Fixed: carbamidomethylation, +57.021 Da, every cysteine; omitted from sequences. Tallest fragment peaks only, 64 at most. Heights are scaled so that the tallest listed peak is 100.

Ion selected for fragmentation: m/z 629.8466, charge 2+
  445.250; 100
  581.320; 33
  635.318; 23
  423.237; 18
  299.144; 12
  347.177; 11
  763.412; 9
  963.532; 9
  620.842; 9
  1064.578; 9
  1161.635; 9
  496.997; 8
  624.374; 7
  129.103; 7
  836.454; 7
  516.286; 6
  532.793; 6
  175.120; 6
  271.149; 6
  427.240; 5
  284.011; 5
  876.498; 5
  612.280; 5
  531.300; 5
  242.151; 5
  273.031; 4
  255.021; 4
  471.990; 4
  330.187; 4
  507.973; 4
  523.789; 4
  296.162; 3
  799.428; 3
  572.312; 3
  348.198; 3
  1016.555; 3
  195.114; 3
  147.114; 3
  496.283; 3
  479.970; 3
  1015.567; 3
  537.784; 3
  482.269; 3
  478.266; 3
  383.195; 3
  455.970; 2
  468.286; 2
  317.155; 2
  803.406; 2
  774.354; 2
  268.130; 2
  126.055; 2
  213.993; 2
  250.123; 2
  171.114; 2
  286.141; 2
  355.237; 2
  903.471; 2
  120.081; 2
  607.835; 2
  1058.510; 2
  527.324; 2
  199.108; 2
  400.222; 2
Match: PPTSLKPDTFR
How sure: 0.99
Modified residues: none; Molecular formula: C57H91N15O17; Bond coverage: 8 of 10; From protein: COMM domain-containing protein 5 (COMMD5, Q9GZQ3)
Peaks accounted for: 120.081 = imm F | 171.114 = internal PT-CO | 175.120 = y1 | 195.114 = b2 | 199.108 = internal PT | 268.130 = internal PTS-H2O | 286.141 = internal PTS | 296.162 = b3 | 383.195 = b4 | 423.237 = y3 | 468.286 = a5 | 478.266 = b5-H2O | 482.269 = y8(2+) | 496.283 = b5 | 523.789 = y9-H2O(2+) | 527.324 = internal PTSLK | 532.793 = y9(2+) | 572.312 = y10-H2O(2+) | 581.320 = y10(2+) | 620.842 = precursor-H2O(2+) | 624.374 = b6 | 635.318 = y5 | 763.412 = y6 | 836.454 = b8 | 876.498 = y7 | 963.532 = y8 | 1064.578 = y9 | 1161.635 = y10

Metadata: The biological source of the sample is Homo sapiens. The data were collected using HCD fragmentation.